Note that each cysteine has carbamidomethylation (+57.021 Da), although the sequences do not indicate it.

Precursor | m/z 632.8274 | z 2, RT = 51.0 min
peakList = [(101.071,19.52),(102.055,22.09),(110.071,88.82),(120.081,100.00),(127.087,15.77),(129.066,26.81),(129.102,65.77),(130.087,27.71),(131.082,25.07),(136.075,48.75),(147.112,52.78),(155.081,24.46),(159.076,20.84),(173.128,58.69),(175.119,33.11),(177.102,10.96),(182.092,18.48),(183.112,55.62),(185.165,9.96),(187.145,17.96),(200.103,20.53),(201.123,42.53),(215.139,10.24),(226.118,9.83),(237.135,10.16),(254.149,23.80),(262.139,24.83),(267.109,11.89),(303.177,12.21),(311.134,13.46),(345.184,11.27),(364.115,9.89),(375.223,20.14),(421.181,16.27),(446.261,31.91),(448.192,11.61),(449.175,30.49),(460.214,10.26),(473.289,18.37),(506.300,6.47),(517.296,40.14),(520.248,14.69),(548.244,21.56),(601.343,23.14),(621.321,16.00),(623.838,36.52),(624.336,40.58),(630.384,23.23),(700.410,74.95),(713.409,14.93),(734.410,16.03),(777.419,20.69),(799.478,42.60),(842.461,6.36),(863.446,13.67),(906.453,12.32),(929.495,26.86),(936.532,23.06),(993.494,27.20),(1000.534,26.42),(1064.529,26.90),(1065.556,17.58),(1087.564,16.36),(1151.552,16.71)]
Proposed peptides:
- LSASEM(+15.99)IAALN(+0.98)K, near certain
Modifications: oxidation on M6 and deamidation on N11
Elemental formula: C53H93N13O20S
Mass error: +1.7 ppm
Explained intensity: 40%
Bonds covered: 11 of 11
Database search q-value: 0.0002
Source protein: Uncharacterized protein (DPMN_154730, A0A9D4FLN7)
Position in protein: 516-527
Protein's organism: Dreissena polymorpha
Observed mass: 1263.640 Da
Annotated peaks:
y1+: 147.112
y2+: 262.139
y3+: 375.223
y4+: 446.261
y5+: 517.296
y6+: 630.384
y7+: 777.419
y8+: 906.453
y9+: 993.494
y10+: 1064.529
y11+: 1151.552
b2+: 201.123
y1-H2O+: 129.102
y1-NH3+: 130.087
y8-CH4SO+: 842.461
y9-CH4SO+: 929.495
y10-CH4SO+: 1000.534
y11-CH4SO+: 1087.564
b2-H2O+: 183.112
b3-H2O+: 254.149
a2+: 173.128
int SEM(+15.99): 364.115
imm E: 102.055

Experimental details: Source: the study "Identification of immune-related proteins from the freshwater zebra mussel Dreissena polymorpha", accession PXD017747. The sample material stems from Dreissena polymorpha. Enzymatic digestion was performed using trypsin. Instrument used: Q Exactive HF.